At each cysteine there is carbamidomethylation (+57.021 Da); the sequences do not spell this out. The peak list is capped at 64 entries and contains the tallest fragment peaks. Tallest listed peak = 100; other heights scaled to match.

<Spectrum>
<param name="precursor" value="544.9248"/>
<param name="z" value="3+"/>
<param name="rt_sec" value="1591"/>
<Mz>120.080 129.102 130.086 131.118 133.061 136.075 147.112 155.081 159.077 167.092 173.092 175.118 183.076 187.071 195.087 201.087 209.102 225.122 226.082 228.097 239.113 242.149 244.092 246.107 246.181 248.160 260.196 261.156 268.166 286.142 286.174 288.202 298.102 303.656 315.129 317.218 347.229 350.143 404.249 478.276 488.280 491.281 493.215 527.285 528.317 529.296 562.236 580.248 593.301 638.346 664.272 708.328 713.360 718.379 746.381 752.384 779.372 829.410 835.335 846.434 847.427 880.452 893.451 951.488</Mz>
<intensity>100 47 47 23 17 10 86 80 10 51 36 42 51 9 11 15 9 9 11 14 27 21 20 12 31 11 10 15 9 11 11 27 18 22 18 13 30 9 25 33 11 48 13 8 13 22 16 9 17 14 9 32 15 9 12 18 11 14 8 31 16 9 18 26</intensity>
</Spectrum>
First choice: EADQTHAQNFSSAVK (confident)
Monoisotopic mass: 1631.7540 Da
Mass error: -0.9 ppm
Explained intensity: 46%
Backbone bonds with an ion: 10 of 14
Species: Homo sapiens
Order taken from the database: E1-A2, D3-H6
Peak labels:
| m/z | ion |
|---|---|
| 120.080 | F immonium |
| 147.112 | y1 |
| 183.076 | b2-18 |
| 491.281 | y5 |
| 130.086 | y1-17 |
| 129.102 | y1-18 |
| 173.092 | a2 |
| 708.328 | y13-17^2+ |
| 246.181 | y2 |
| 951.488 | y9 |
| 404.249 | y4 |
| 315.129 | internal ADQ |
| 298.102 | b3-18 |
| 752.384 | y7 |
| 201.087 | b2 |
| 228.097 | internal SSA-18 |
| 638.346 | y6 |
| 317.218 | y3 |
| 246.107 | internal SSA |
| 664.272 | b6-18 |
| 880.452 | y8 |

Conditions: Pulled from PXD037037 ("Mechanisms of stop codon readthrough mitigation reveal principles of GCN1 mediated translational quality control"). The study covers Caenorhabditis elegans and Homo sapiens. Enzyme used for proteolysis: trypsin. These are HCD spectra acquired on Q Exactive HF.